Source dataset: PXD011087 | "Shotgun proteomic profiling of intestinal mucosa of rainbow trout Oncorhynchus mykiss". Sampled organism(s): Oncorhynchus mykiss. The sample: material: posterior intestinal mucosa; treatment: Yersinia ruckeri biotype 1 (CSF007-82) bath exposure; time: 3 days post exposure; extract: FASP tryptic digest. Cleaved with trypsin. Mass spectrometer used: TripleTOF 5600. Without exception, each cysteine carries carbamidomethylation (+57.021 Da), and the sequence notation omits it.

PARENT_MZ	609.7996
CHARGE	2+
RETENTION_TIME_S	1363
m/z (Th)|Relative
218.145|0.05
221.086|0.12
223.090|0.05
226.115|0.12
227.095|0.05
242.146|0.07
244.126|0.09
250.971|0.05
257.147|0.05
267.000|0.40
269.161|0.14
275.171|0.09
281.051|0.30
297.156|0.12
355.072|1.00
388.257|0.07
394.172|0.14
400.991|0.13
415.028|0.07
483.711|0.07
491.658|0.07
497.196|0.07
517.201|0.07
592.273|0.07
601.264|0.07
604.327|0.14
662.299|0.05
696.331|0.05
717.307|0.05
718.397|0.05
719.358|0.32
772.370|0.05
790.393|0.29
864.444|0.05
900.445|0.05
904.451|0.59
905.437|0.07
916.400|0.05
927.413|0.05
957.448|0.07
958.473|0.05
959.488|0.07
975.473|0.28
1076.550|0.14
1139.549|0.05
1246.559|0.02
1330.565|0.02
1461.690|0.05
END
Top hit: AATANADSELGAK, 99%
Modified residues: none
Theoretical neutral mass: 1217.5888 Da
Precursor mass error: -3.4 ppm
Matched intensity: 37%
Backbone bonds with an ion: 7 of 12
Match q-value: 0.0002
Order not fixed by the main ion series: A1-T3, S8-E9, G11-K13
Peaks accounted for: y9 904.451, y7 719.358, y8 790.393, y10 975.473, y6 604.327, b3-18 226.115, b4-18 297.156, b3 244.126, y3 275.171, y4 388.257, y10-18 957.448, y8-18 772.370, b10-17 927.413